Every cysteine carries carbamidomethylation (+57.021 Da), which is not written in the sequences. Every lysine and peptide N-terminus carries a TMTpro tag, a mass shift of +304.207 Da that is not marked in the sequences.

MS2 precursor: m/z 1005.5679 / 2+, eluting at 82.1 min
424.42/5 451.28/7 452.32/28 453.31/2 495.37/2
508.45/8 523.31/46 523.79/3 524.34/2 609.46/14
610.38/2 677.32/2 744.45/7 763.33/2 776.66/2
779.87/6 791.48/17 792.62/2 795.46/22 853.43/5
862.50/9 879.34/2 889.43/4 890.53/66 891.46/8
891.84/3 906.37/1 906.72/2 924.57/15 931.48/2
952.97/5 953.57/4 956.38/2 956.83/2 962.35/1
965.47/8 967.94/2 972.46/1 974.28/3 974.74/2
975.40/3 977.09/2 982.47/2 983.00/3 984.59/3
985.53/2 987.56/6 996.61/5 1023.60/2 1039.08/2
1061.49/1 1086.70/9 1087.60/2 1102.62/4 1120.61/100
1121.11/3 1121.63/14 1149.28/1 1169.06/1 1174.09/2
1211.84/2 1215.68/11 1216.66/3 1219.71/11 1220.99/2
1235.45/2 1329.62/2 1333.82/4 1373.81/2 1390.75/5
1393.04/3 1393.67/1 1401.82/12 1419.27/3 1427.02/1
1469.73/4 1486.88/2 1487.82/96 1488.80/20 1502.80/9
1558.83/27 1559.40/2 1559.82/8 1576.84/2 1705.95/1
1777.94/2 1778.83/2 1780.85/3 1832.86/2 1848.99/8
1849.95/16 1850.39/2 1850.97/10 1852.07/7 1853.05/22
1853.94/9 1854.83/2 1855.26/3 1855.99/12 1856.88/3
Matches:
1) FAPGNVPVEWTGK (confidence 99%)
Mods: only the fixed ones
Formula: C82[13C]14H146N18[15N]4O24
Precursor mass error: -0.9 ppm
Bonds covered: 12 of 12
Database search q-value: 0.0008
Source protein: Alkaline phosphatase (KY5_4199c, A0A291QCJ4)
Taxon: Streptomyces formicae
Neutral mass: 2009.121 Da
Termini: one end was not made by the enzyme
Marked peaks: {"a1": 424.42, "y1": 451.28, "b1": 452.32, "b1 M+1": 453.31, "a2": 495.37, "y2": 508.45, "b2": 523.31, "y3": 609.46, "y3 M+1": 610.38, "b4": 677.32, "y11(2+)": 744.45, "y12(2+)": 779.87, "b5": 791.48, "b5 M+1": 792.62, "y4": 795.46, "a6": 862.50, "b6": 890.53, "b6 M+1": 891.46, "y5": 924.57, "b7": 987.56, "precursor-H2O(2+)": 996.61, "y6": 1023.60, "b8": 1086.70, "b8 M+1": 1087.60, "y7-H2O": 1102.62, "y7": 1120.61, "b9": 1215.68, "b9 M+1": 1216.66, "y8": 1219.71, "y9": 1333.82, "y10": 1390.75, "b10": 1401.82, "y11-H2O": 1469.73, "y11": 1487.82, "y11 M+1": 1488.80, "b11": 1502.80, "y12": 1558.83}

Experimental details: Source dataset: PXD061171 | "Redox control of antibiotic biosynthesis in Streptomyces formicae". Sample: Streptomyces formicae. The sample: material: whole-cell biomass; medium: SFM agar; time: 5 days growth. Digestion protease: trypsin. Acquisition: CID on Orbitrap Eclipse. Fragment masses are of low resolution, good to about 0.5 m/z.